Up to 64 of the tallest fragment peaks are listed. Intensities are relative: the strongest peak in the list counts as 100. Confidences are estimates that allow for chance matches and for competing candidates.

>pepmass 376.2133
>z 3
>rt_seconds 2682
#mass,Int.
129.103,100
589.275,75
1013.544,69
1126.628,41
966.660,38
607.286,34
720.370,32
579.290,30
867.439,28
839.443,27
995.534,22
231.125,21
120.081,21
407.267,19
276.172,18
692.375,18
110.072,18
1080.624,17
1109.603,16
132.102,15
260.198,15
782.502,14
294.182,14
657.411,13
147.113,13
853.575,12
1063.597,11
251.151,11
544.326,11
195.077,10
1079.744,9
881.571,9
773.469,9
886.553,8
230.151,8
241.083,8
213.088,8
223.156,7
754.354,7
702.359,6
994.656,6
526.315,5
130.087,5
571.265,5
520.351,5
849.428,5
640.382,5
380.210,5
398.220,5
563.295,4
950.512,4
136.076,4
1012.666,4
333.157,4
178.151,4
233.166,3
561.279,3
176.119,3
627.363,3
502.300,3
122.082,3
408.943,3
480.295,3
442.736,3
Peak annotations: 132.102 -> y1 +I | 260.198 -> y2 +K | 407.267 -> y3 +F | 520.351 -> y4 +I | 657.411 -> y5 +H | 886.553 -> y7 +TK | 241.083 -> b2 +(pyro)-QE | 607.286 -> b5 +TKH | 720.370 -> b6 +I | 867.439 -> b7 +F | 995.534 -> b8 +K | 640.382 -> y5-NH3 | 589.275 -> b5-H2O | 702.359 -> b6-H2O | 849.428 -> b7-H2O | 213.088 -> a2 | 579.290 -> a5 | 692.375 -> a6 | 839.443 -> a7 | 1126.628 -> p | 398.220 -> int(HIF) | 480.295 -> int(TKHI) | 526.315 -> int(KHIF) | 110.072 -> imm. H | 120.081 -> imm. F
Leading candidate: (pyro)-QETKHIFKI, probability 99%
Elemental formula: C53H83N13O14; Calculated mass: 1125.6182 Da; Precursor mass error: -0.2 ppm; Intensity explained: 48%; Species: Homo sapiens; Observed mass: 1125.618 Da

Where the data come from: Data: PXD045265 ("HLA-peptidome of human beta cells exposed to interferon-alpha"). Taxonomy: Homo sapiens. Immunopeptidomics of the human ECN90 beta-cell line, resting or exposed to interferon-alpha, to see how the cytokine changes the HLA class I peptide repertoire. Only interferon-alpha-treated runs are present in this subset, with biological replicates split into odd and even HPLC fractions. Recorded for this sample: strain: ECN90 beta-cell line; material: pancreatic beta cells; treatment: interferon-alpha; fraction: even HPLC fractions pool. There was no protease digestion in this experiment. MS instrument: Q Exactive HF.